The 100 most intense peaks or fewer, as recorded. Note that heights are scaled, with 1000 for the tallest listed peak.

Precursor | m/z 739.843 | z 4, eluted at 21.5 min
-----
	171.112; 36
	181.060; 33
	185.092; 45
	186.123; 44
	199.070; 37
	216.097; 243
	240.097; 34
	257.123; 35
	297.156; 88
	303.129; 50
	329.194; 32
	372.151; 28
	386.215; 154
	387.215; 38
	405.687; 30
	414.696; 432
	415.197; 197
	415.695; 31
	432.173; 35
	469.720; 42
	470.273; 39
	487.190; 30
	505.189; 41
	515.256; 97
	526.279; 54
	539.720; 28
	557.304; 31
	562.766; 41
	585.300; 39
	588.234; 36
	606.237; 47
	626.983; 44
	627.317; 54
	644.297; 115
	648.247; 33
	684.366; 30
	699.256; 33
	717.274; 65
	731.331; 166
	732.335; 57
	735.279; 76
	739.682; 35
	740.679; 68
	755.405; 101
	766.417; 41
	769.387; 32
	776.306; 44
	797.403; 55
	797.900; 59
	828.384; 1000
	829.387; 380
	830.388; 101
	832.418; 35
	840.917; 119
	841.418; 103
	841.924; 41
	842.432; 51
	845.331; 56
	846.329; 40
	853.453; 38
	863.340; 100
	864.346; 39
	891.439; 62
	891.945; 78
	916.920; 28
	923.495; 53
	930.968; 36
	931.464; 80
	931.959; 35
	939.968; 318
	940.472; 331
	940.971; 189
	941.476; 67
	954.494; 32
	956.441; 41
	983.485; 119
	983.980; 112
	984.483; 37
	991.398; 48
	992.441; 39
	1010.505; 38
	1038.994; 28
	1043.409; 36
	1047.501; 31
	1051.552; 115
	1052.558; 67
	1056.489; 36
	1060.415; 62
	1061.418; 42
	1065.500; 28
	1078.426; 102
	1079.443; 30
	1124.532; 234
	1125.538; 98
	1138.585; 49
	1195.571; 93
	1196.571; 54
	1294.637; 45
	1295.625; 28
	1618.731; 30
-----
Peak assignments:
ion	m/z
y3 +PGR	329.194
y4 +G	386.215
y5 +E	515.256
y6 +E	644.297
y7 +S	731.331
y8 +P	828.384
y8++	414.696
y9 +Q	956.441
y11 +PA	1124.532
y11++	562.766
y12 +A	1195.571
y13 +V	1294.637
y17++	797.403
y18++ +S	840.917
y19++ +T	891.439
y20++ +P	939.968
y20+++	626.983
y21++ +S	983.485
b2 +SQ	216.097
b3 +S	303.129
b5 +SD	505.189
b6 +T	606.237
b7 +E	735.279
b8 +Q	863.340
b9 +Q	991.398
b10 +S	1078.426
b19++	916.920
y8-H2O++	405.687
y9-H2O++	469.720
y20-H2O++	930.968
y20-NH3++	931.464
y22-NH3++	1038.994
b2-NH3	199.070
b4-H2O	372.151
b7-H2O	717.274
b8-H2O	845.331
b10-H2O	1060.415
b21-NH3++	992.441
int. VA	171.112
int. SP	185.092
int. GK	186.123
int. QQ	257.123
int. PAQ	297.156
y4 iso1	387.215
y8++ iso1	415.197
y8++ iso2	415.695
y20+++ iso1	627.317
y7 iso1	732.335
y17++ iso1	797.900
y8 iso1	829.387
y8 iso2	830.388
y18++ iso1	841.418
y18++ iso2	841.924
y18++ iso3	842.432
b8-H2O iso1	846.329
b8 iso1	864.346
y19++ iso1	891.945
y20-NH3++ iso1	931.959
y20++ iso1	940.472
y20++ iso2	940.971
y20++ iso3	941.476
y21++ iso1	983.980
y21++ iso2	984.483
b10-H2O iso1	1061.418
y11 iso1	1125.538
y12 iso1	1196.571
Proposed sequence: SQSSDTEQQSPTSGGGKVAPAQPSEEGPGR
Confidence: 99%
Modified residues: none
Chemical formula: C118H190N38O51
Calculated mass: 2955.3442 Da
Matched intensity: 83%
Bonds covered: 21 of 29
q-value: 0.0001
Species: Homo sapiens
Order taken from the database: S1-Q2, S4-D5, G14-K17, P20-A21, P28-R30

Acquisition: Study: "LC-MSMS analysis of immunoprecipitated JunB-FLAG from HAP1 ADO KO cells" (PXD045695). organism=Homo sapiens. The sample: strain: HAP1; material: cells; genotype: ADO knockout, transfected with JUNB-FLAG plasmid; health: chronic myelogenous leukemia derived cell line; treatment: non-targeting control siRNA; dose: 25 nM siRNA; medium: IMDM; extract: JUNB-FLAG immunoprecipitation (Flag-Trap), Arg-C digest. How were the spectra acquired? On Orbitrap Eclipse, using HCD.